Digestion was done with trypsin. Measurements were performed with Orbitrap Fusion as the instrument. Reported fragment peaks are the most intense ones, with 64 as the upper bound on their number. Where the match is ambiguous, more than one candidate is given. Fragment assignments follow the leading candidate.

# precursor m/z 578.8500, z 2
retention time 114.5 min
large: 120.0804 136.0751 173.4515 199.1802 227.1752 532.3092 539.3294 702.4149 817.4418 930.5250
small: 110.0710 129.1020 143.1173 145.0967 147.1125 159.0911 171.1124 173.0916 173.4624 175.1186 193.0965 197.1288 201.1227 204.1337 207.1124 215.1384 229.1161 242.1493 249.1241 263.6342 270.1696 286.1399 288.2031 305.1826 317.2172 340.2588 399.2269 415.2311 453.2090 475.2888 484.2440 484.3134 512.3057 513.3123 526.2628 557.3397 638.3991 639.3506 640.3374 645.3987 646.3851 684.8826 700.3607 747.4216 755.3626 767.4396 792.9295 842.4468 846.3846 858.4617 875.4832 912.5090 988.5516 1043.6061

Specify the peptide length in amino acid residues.
Number of residues: 12.

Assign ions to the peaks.
mz,ion
129.1020,y1-18
143.1173,int GL-28
147.1125,y1
171.1124,int GL
197.1288,int IT-18
199.1802,a2
201.1227,int LD-28
204.1337,y2
215.1384,int IT
227.1752,b2
229.1161,int LD
286.1399,int LDG
305.1826,y3
340.2588,b3
399.2269,int LLDG
475.2888,y5
484.3134,a5
512.3057,b5
532.3092,y6
645.3987,y7
702.4149,y8
817.4418,y9
912.5090,y10-18
930.5250,y10
1043.6061,y11

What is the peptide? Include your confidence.
LLLDGLGGITGK
Confidence: 0.99
Competing matches: none found

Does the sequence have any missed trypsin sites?
None.